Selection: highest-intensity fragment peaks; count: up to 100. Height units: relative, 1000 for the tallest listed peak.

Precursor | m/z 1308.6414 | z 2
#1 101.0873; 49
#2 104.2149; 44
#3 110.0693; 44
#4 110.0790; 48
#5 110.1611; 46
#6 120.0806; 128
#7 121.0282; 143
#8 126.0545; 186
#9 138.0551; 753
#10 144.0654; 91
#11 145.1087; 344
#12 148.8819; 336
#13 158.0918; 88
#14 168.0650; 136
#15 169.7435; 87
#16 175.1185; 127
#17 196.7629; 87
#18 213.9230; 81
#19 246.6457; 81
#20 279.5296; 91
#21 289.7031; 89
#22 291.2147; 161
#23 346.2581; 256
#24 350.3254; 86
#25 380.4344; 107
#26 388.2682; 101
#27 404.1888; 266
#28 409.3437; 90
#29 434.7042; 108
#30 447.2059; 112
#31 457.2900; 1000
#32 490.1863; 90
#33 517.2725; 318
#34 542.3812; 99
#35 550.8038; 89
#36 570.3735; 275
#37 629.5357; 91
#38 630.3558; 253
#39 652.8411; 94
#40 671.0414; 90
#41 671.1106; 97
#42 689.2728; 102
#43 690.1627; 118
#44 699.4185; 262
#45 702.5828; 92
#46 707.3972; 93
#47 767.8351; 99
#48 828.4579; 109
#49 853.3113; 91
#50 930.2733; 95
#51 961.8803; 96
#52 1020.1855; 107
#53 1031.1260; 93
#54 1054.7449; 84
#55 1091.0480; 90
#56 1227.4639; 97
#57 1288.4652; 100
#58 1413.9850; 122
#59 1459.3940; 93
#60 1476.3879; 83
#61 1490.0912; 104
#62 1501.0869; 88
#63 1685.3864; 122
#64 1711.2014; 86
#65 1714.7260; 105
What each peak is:
b3	457.2900
whole tag	145.1087
y4	517.2725
b4	570.3735
y3	404.1888
b5	699.4185
y5	630.3558
y1	175.1185
b6	828.4579
a4	542.3812
y1-NH3	158.0918
Sequence: (+144.10)-IAQLEEELEEEQGNTELINDR 0.90
Mods: an iTRAQ 4-plex tag on the N-terminus; Formula: C106[13C]3H178N29[15N]O44; Matched intensity: 33%; Backbone bonds with an ion: 8 of 20; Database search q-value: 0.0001; Protein match: Myosin-9 (MYH9, P35579); Taxon: Homo sapiens; Measured neutral mass: 2615.268 Da

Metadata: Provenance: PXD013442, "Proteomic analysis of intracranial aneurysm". Derived from Homo sapiens. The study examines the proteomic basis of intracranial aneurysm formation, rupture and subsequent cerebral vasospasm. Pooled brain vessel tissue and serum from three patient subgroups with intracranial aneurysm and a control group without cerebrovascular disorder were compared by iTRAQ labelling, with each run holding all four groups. Sample details: material: brain vessel tissue; groups in itraq mix: control and three intracranial aneurysm subgroups (pooled). The proteins were cleaved with trypsin. Measured on LTQ Orbitrap (HCD).